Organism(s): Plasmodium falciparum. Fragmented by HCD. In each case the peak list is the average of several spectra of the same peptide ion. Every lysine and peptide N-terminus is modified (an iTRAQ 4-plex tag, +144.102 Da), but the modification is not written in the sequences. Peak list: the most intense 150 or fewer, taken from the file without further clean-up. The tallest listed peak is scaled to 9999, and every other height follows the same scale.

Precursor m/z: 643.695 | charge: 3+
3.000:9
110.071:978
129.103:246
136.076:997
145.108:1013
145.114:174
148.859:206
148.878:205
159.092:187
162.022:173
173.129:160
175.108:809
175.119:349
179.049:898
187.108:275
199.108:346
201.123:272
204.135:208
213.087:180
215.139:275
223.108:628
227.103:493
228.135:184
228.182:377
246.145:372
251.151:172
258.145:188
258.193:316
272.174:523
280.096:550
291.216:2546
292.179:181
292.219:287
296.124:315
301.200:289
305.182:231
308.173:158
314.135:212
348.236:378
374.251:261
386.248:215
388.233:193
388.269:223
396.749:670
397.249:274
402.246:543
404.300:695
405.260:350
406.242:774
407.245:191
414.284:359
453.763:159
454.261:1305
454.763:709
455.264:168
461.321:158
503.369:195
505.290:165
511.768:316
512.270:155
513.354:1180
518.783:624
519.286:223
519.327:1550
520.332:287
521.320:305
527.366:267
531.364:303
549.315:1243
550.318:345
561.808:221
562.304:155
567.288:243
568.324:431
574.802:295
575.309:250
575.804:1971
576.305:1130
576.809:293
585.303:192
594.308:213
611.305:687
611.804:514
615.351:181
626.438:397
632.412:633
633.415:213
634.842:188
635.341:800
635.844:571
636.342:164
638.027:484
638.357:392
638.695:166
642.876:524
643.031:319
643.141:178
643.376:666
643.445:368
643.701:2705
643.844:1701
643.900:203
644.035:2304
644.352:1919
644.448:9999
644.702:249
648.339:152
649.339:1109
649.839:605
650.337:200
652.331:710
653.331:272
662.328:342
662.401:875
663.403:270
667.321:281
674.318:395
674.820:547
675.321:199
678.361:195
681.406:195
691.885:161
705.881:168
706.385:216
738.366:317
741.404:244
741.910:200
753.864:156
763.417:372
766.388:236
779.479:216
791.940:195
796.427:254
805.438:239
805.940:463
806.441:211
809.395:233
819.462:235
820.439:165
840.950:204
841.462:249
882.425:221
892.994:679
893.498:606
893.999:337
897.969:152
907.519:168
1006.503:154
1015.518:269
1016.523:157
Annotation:
| m/z | ion |
|---|---|
| 291.216 | y1 |
| 406.242 | y2 |
| 519.327 | y3 |
| 632.412 | y4 |
| 779.479 | y5 |
| 819.462 | y11^2 |
| 292.179 | b1 |
| 405.260 | b2 |
| 396.749 | b4^2 |
| 907.519 | b5 |
| 454.261 | b5^2 |
| 518.783 | b6^2 |
| 575.804 | b7^2 |
| 649.339 | b8^2 |
| 705.881 | b9^2 |
| 388.233 | y2-H2O |
| 567.288 | b7-NH3^2 |
| 638.027 | parent-NH3^3 |
| 643.701 | parent^3 |
| 145.108 | cleaved tag |
| 292.219 | y1 M+1 |
| 397.249 | b4^2 M+1 |
| 407.245 | y2 M+1 |
| 454.763 | b5^2 M+1 |
| 455.264 | b5^2 M+2 |
| 519.286 | b6^2 M+1 |
| 520.332 | y3 M+1 |
| 576.305 | b7^2 M+1 |
| 576.809 | b7^2 M+2 |
| 633.415 | y4 M+1 |
| 638.357 | parent-NH3^3 M+1 |
| 638.695 | parent-NH3^3 M+2 |
| 644.035 | parent^3 M+1 |
| 649.839 | b8^2 M+1 |
| 650.337 | b8^2 M+2 |
| 706.385 | b9^2 M+1 |
Matches:
- FIKDDENFILDK 99%
Formula: C81[13C]9H141N18[15N]3O25
Calculated monoisotopic mass: 1928.0620 Da
Intensity explained: 32%
Order not fixed by the main ion series: K3-D4